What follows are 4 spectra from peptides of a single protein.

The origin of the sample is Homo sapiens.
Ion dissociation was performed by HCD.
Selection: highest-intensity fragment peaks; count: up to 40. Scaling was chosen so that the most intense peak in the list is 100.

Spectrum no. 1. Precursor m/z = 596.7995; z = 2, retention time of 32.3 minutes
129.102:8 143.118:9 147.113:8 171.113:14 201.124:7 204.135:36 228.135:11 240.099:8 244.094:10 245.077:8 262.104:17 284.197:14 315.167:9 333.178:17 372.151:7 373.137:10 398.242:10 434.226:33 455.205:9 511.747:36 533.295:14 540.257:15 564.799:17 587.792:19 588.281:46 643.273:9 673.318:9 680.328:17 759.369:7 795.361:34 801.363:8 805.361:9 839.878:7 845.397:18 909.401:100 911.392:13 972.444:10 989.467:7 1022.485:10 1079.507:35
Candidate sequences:
1. LGINDM(+15.99)VTEGK (99%)
Peaks accounted for:
129.102 8 y1-18
143.118 9 a2
147.113 8 y1
171.113 14 b2
201.124 7 internal VT
204.135 36 y2
228.135 11 internal IN
240.099 8 ?
244.094 10 ?
245.077 8 ?
262.104 17 ?
284.197 14 b3
315.167 9 y3-18
333.178 17 y3
372.151 7 ?
373.137 10 ?
398.242 10 b4
434.226 33 y4
455.205 9 y8(2+)
511.747 36 y9(2+)
533.295 14 y5
540.257 15 y10(2+)
564.799 17 parent-64(2+)
587.792 19 parent-18(2+)
588.281 46 parent-17(2+)
643.273 9 b6-17
673.318 9 ?
680.328 17 y6
759.369 7 b7
795.361 34 y7
801.363 8 ?
805.361 9 ?
839.878 7 ?
845.397 18 y8-64
909.401 100 y8
911.392 13 ?
972.444 10 b9-17
989.467 7 b9
1022.485 10 y9
1079.507 35 y10

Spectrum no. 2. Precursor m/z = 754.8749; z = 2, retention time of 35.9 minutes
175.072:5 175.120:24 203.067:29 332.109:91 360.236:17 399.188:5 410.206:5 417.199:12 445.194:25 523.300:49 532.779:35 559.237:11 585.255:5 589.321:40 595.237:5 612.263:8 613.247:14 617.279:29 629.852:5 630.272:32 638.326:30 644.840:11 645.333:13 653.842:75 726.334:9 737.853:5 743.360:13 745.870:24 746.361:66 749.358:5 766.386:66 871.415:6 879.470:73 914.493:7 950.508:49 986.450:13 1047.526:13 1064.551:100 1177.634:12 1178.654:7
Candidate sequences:
1. SDEINALQDYGKR (99%)
Peaks accounted for:
175.072 5 a2
175.120 24 y1
203.067 29 b2
332.109 91 b3
360.236 17 y3
399.188 5 ?
410.206 5 ?
417.199 12 a4
445.194 25 b4
523.300 49 y4
532.779 35 y9(2+)
559.237 11 b5
585.255 5 ?
589.321 40 y10(2+)
595.237 5 ?
612.263 8 b6-18
613.247 14 b6-17
617.279 29 ?
629.852 5 ?
630.272 32 b6
638.326 30 y5
644.840 11 y11-18(2+)
645.333 13 y11-17(2+)
653.842 75 y11(2+)
726.334 9 b7-17
737.853 5 ?
743.360 13 b7
745.870 24 parent-18(2+)
746.361 66 parent-17(2+)
749.358 5 y6-17
766.386 66 y6
871.415 6 b8
879.470 73 y7
914.493 7 ?
950.508 49 y8
986.450 13 b9
1047.526 13 y9-17
1064.551 100 y9
1177.634 12 y10
1178.654 7 ?

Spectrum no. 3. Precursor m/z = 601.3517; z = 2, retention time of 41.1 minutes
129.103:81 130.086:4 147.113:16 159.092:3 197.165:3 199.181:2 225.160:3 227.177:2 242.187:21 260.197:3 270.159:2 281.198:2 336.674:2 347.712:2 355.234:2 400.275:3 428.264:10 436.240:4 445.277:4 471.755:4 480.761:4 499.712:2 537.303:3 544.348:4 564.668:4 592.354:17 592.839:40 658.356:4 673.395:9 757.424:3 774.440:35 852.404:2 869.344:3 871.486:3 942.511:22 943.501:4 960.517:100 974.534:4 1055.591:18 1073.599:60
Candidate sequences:
1. KLWTEVNALK (99%)
Peaks accounted for:
129.103 81 y1-18
130.086 4 y1-17
147.113 16 y1
159.092 3 imm. W
197.165 3 ?
199.181 2 ?
225.160 3 b2-17
227.177 2 ?
242.187 21 b2
260.197 3 y2
270.159 2 ?
281.198 2 ?
336.674 2 ?
347.712 2 ?
355.234 2 ?
400.275 3 a3
428.264 10 b3
436.240 4 b7(2+)
445.277 4 y4
471.755 4 b8(2+)
480.761 4 y8(2+)
499.712 2 ?
537.303 3 y9(2+)
544.348 4 y5
564.668 4 ?
592.354 17 ?
592.839 40 parent-17(2+)
658.356 4 b5
673.395 9 y6
757.424 3 b6
774.440 35 y7
852.404 2 ?
869.344 3 ?
871.486 3 ?
942.511 22 b8
943.501 4 ?
960.517 100 y8
974.534 4 ?
1055.591 18 b9
1073.599 60 y9

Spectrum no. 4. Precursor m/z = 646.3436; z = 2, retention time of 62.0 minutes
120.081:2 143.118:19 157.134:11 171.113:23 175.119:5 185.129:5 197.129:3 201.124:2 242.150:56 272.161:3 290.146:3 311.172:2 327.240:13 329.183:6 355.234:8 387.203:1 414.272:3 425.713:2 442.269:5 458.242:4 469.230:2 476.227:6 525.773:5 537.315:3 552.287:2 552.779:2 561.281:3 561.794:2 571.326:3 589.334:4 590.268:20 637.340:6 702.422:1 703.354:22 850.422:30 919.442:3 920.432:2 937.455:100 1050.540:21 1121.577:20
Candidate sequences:
1. GIAISFLNWDR (99%)
Peaks accounted for:
120.081 2 imm. F
143.118 19 a2
157.134 11 internal IA-28
171.113 23 b2
175.119 5 y1
185.129 5 internal IA
197.129 3 ?
201.124 2 internal IS
242.150 56 b3
272.161 3 internal AIS
290.146 3 y2
311.172 2 ?
327.240 13 a4
329.183 6 ?
355.234 8 b4
387.203 1 ?
414.272 3 a5
425.713 2 y6(2+)
442.269 5 b5
458.242 4 ?
469.230 2 y7(2+)
476.227 6 y3
525.773 5 y8(2+)
537.315 3 ?
552.287 2 y9-18(2+)
552.779 2 y9-17(2+)
561.281 3 internal FLNW
561.794 2 ?
571.326 3 b6-18
589.334 4 b6
590.268 20 y4
637.340 6 parent-18(2+)
702.422 1 b7
703.354 22 y5
850.422 30 y6
919.442 3 y7-18
920.432 2 y7-17
937.455 100 y7
1050.540 21 y8
1121.577 20 y9

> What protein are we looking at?
C-type lectin domain family 3 member A (CLEC3A, O75596).

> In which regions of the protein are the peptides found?
KLWTEVNALK (50-59), SDEINALQDYGKR (108-120), LGINDMVTEGK (130-140), GIAISFLNWDR (146-156).

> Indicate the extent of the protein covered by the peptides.
Covered residues: 45/197 (23%).